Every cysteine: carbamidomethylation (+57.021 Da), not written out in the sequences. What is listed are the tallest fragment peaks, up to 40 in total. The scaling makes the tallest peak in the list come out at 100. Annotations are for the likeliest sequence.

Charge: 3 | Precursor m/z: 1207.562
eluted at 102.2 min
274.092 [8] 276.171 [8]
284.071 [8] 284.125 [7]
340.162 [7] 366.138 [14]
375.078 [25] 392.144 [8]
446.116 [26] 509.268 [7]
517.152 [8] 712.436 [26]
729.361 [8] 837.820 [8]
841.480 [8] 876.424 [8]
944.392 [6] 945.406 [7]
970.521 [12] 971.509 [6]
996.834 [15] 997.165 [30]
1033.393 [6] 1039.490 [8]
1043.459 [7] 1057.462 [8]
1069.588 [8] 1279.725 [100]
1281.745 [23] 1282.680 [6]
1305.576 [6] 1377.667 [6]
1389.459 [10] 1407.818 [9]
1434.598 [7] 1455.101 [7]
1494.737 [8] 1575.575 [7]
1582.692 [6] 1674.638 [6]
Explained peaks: no ion series assigned
Likeliest peptide: no reliable match
Measured neutral mass: 3619.664 Da

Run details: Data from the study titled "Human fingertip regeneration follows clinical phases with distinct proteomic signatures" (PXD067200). The sample comes from Homo sapiens. Recorded for this sample: material: wound fluid; clinical group: fingertip amputation wound; treatment: silicone finger cap. The proteins had been digested by trypsin. Measured on Q Exactive HF.